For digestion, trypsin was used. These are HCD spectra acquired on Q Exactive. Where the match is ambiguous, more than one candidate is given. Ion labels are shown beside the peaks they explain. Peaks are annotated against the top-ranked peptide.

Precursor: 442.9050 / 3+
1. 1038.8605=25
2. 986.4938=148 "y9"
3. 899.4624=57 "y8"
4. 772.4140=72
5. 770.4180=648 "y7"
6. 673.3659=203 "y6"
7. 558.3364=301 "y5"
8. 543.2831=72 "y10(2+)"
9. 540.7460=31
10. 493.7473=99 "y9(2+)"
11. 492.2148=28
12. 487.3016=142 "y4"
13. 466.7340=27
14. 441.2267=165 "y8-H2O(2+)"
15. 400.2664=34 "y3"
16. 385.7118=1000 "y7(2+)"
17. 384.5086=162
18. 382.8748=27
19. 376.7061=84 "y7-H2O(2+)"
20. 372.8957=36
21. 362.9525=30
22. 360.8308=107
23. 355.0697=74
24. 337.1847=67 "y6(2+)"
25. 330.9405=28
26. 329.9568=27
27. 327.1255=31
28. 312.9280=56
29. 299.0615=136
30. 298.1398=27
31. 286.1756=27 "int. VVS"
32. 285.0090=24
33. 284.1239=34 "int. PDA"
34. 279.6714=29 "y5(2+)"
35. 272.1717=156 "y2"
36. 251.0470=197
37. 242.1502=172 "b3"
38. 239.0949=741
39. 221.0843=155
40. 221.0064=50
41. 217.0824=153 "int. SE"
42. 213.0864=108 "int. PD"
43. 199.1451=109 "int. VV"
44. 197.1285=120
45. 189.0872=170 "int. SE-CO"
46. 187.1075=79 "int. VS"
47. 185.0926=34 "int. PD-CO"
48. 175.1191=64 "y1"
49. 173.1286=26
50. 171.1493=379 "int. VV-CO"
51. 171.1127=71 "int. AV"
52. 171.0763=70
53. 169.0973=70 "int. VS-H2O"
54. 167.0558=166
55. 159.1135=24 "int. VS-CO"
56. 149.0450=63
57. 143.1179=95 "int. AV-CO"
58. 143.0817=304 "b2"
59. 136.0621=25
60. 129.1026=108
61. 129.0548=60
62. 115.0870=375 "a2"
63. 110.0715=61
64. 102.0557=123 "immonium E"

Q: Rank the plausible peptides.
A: AAVVSEPDASKPR
Confidence in the match: confident, 99%